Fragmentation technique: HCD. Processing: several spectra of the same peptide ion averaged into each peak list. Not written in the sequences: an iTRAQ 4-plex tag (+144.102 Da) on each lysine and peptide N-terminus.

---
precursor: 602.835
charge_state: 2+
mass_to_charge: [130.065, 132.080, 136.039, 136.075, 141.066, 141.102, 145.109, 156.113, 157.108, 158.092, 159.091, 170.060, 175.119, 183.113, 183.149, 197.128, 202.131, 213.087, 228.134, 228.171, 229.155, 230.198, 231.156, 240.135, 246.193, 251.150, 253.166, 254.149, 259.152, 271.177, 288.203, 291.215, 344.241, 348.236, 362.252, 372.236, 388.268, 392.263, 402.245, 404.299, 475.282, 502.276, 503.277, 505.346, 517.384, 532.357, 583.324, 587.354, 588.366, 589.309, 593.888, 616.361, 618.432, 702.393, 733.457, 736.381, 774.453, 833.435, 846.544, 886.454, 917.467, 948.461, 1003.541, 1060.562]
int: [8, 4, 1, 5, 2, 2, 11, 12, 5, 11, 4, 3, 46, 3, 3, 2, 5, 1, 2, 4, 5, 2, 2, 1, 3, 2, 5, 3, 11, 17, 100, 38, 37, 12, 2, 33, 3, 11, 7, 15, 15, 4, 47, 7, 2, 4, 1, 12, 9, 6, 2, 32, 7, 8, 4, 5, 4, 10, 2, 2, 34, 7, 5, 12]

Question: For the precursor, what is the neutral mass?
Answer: 1203.655 Da, the result of (m/z minus 1.00728) times 2.

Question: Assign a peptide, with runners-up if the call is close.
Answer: GGLMLWDIR, very high

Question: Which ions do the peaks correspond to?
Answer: 145.11 -> whole tag; 157.11 -> y1-18; 158.09 -> y1-17; 159.09 -> imm. W; 175.12 -> y1; 202.13 -> b1; 231.16 -> a2; 259.15 -> b2; 271.18 -> y2-17; 288.20 -> y2; 344.24 -> a3; 372.24 -> b3; 475.28 -> a4; 502.28 -> y8^2+; 503.28 -> b4; 588.37 -> a5; 589.31 -> y4; 616.36 -> b5; 702.39 -> y5; 833.44 -> y6; 917.47 -> b7; 1003.54 -> y8

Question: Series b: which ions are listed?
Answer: b1, b2, b3, b4, b5 and b7.